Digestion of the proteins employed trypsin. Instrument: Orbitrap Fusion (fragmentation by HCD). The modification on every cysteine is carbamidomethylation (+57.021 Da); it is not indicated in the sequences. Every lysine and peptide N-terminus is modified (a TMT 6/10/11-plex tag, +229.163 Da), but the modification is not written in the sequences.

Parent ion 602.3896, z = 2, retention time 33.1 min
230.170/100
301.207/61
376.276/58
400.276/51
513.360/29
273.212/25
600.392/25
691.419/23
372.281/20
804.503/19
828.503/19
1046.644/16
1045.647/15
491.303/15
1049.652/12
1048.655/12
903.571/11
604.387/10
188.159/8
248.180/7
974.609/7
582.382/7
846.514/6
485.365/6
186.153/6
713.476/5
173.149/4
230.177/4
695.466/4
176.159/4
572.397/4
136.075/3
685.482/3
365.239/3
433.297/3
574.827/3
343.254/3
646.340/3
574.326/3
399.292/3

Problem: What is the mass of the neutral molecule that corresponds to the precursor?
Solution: Take the m/z, subtract 1.00728, multiply what remains by 2, and you get 1202.765 Da.

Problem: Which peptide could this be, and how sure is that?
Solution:
#1 AVLSLDK (99%)

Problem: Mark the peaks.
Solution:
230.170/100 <tag ion>
301.207/61 <b1>
376.276/58 <y1>
400.276/51 <b2>
513.360/29 <b3>
273.212/25 <a1>
600.392/25 <b4>
691.419/23 <y4>
372.281/20 <a2>
804.503/19 <y5>
828.503/19 <b6>
1046.644/16 <unassigned>
1045.647/15 <unassigned>
491.303/15 <y2>
1049.652/12 <unassigned>
1048.655/12 <unassigned>
903.571/11 <y6>
604.387/10 <y3>
188.159/8 <unassigned>
248.180/7 <unassigned>
974.609/7 <unassigned>
582.382/7 <b4-H2O>
846.514/6 <unassigned>
485.365/6 <a3>
186.153/6 <unassigned>
713.476/5 <b5>
173.149/4 <unassigned>
230.177/4 <unassigned>
695.466/4 <b5-H2O>
176.159/4 <unassigned>
572.397/4 <a4>
136.075/3 <unassigned>
685.482/3 <a5>
365.239/3 <unassigned>
433.297/3 <unassigned>
574.827/3 <unassigned>
343.254/3 <unassigned>
646.340/3 <unassigned>
574.326/3 <unassigned>
399.292/3 <unassigned>

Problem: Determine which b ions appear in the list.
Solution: b1, b2, b3, b4, b5 and b6.

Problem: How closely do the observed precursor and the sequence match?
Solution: Calculation gives m/z 602.3893, hence an error of +0.5 ppm.

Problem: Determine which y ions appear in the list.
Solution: y1, y2, y3, y4, y5 and y6.

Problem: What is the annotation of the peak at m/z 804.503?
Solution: m/z 804.503 corresponds to y5, i.e. the last 5 residues (LSLDK), charge 1+.